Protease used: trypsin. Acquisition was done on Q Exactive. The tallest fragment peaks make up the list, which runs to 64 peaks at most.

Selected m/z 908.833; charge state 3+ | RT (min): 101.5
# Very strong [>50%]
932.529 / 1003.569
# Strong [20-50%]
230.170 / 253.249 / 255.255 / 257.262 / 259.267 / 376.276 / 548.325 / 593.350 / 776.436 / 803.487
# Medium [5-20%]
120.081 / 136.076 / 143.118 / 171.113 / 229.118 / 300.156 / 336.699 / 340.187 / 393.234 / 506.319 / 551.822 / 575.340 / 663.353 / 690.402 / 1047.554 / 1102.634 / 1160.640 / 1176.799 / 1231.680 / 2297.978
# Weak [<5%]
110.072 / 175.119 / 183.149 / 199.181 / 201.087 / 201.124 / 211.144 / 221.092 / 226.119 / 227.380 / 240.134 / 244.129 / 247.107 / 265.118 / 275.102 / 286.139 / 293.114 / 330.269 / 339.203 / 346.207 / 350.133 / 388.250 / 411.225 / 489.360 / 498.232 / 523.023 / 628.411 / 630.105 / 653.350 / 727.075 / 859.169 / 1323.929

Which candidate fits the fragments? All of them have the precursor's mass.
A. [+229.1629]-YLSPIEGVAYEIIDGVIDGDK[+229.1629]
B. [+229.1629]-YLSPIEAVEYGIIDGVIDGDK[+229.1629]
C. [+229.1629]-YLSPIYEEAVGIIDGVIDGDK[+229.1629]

Selected: B, [+229.1629]-YLSPIEAVEYGIIDGVIDGDK[+229.1629].

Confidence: secure
Fragment matches: 932.529 -> b(6) | 1003.569 -> b(7) | 376.276 -> y(1) | 230.170 -> cleaved tag | 803.487 -> b(5) | 548.325 -> y(3) | 593.350 -> b(3) | 776.436 -> y(5) | 663.353 -> y(4) | 575.340 -> b(3)-H2O | 136.076 -> imm. Y | 1231.680 -> b(9) | 690.402 -> b(4) | 229.118 -> int. VE | 506.319 -> b(2) | 393.234 -> b(1) | 1102.634 -> b(8) | 1047.554 -> y(8) | 1160.640 -> y(9) | 340.187 -> int. PIE | 171.113 -> int. AV | 143.118 -> int. AV-CO | 300.156 -> int. EAV | 183.149 -> int. PI-CO | 275.102 -> int. EY-H2O | 350.133 -> int. EYG | 201.087 -> int. EA | 286.139 -> int. IDG | 265.118 -> int. EY-CO | 411.225 -> int. PIEA | 293.114 -> int. EY | 201.124 -> int. LS | 221.092 -> int. YG | 211.144 -> int. PI